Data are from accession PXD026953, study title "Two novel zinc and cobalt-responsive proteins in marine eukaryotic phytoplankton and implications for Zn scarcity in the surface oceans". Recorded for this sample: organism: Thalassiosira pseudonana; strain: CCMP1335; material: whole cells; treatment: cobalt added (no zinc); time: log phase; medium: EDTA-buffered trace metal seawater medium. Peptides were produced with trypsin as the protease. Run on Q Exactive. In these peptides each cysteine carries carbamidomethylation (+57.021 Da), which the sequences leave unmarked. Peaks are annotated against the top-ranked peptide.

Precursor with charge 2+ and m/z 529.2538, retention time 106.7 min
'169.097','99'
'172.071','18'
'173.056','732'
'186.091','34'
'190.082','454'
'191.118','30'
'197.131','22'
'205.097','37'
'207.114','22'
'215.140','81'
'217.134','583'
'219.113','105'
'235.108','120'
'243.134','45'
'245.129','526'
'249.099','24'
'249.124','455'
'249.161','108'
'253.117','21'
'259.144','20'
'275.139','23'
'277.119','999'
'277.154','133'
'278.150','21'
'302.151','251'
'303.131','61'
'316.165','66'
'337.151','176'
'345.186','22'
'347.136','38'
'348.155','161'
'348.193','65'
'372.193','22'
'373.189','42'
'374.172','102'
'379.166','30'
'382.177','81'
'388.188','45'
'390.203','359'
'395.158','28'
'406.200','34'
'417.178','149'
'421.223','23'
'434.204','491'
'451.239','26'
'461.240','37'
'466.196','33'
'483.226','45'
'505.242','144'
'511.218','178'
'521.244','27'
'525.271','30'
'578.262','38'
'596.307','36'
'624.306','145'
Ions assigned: 190.082 -> y2 +GN; 337.151 -> y3 +F; 434.204 -> y4 +P; 505.242 -> y5 +A; 277.119 -> b2 +FE; 390.203 -> b3 +I; 624.306 -> b5 +YA; 172.071 -> y2-H2O; 173.056 -> y2-NH3; 417.178 -> y4-NH3; 372.193 -> b3-H2O; 249.124 -> a2; 596.307 -> a5; 169.097 -> internal-AP; 205.097 -> internal-FG; 207.114 -> internal-YA-CO; 215.140 -> internal-EI-CO; 217.134 -> internal-PF-CO; 235.108 -> internal-YA; 243.134 -> internal-EI; 245.129 -> internal-PF; 249.161 -> internal-IY-CO; 277.154 -> internal-IY; 302.151 -> internal-PFG; 316.165 -> internal-APF; 348.193 -> internal-IYA; 373.189 -> internal-APFG; 388.188 -> internal-EIY-H2O; 406.200 -> internal-EIY
Interpretation: FEIYAPFGN (99%)
PTMs: none; Backbone bonds with an ion: 6 of 8; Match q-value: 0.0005; Residues whose order the peaks leave open: F1-E2, G8-N9